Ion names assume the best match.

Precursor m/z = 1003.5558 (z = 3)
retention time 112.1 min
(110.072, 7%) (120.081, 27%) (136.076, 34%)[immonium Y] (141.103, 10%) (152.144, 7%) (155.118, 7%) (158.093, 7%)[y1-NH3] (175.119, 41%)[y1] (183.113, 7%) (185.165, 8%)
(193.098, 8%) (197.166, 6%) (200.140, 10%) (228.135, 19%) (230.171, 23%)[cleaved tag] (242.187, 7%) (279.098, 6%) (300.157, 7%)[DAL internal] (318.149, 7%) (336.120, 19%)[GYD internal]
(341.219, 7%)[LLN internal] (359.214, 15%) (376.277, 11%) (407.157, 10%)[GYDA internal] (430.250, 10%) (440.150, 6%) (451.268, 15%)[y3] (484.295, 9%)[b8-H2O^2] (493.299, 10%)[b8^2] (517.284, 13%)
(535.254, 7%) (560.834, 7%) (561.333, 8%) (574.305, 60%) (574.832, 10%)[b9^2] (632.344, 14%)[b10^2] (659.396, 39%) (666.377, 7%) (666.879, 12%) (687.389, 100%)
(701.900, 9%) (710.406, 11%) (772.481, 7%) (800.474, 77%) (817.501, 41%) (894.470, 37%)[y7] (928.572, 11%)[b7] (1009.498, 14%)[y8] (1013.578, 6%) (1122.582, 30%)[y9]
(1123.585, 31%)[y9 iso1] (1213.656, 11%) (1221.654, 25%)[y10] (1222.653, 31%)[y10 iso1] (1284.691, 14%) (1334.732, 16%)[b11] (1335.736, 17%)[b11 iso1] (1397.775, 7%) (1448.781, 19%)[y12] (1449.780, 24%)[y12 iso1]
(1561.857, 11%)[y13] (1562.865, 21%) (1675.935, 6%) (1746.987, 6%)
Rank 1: EASGILK(+229.16)GYDALLNLVLDNTVEYLR - high
PTMs: a TMT 6/10/11-plex tag on K7
Theoretical neutral mass: 3007.6433 Da
Error: +0.8 ppm
Share of listed intensity explained: 42%
Bonds covered: 13 of 24
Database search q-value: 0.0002
Precursor neutral mass: 3007.646 Da

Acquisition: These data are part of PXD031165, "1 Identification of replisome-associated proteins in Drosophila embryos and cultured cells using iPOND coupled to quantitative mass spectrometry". Sample source (organism): Drosophila melanogaster. Sample conditions: extract: iPOND streptavidin pull-down of EdU-labelled nascent chromatin; multiplexed conditions: EdU pulse and thymidine chase replicates. Proteolysis: trypsin. Fragmentation type: HCD.